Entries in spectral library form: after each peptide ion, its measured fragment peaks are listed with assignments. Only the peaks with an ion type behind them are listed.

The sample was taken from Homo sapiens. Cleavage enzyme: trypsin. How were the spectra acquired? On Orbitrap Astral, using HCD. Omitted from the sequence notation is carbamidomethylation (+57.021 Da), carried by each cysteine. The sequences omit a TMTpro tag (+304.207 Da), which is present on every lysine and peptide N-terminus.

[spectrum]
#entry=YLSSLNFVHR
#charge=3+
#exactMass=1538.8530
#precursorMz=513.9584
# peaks
110.07 | 83% <Imm-H>
120.08 | 37% <Imm-F>
175.12 | 48% <y1>
305.21 | 25% <cleaved tag>
312.18 | 29% <y2>
428.22 | 22% <y7-NH3 2+>
440.28 | 27% <a1>
468.28 | 95% <b1>
558.31 | 35% <y4>
581.37 | 48% <b2>
650.38 | 61% <b3-H2O>
672.36 | 70% <y5>
755.43 | 100% <b4>
785.45 | 29% <y6>
854.45 | 26% <y7-H2O>
959.51 | 41% <y8>
Estimated confidence: confident

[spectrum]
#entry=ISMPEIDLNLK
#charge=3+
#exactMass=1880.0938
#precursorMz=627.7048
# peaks
199.11 | 9% <internal PE-CO>
200.14 | 6% <internal LN-CO>
201.12 | 11% <internal ID-CO>
227.10 | 36% <internal PE>
228.13 | 17% <internal LN>
229.12 | 8% <internal ID>
305.21 | 15% <cleaved tag>
340.19 | 5% <internal PEI>
390.31 | 5% <a1>
418.30 | 28% <b1>
451.32 | 51% <y1>
455.21 | 16% <internal PEID>
505.33 | 29% <b2>
546.39 | 4% <y2-H2O>
564.41 | 28% <y2>
608.38 | 8% <a3>
618.36 | 11% <b3-H2O>
636.37 | 100% <b3>
661.42 | 20% <y3-NH3>
678.45 | 31% <y3>
774.50 | 5% <y4-NH3>
834.47 | 9% <a5>
862.47 | 49% <b5>
888.54 | 4% <y5-H2O>
889.54 | 6% <y5-NH3>
906.56 | 5% <y5>
1090.58 | 21% <b7>
Estimated confidence: confident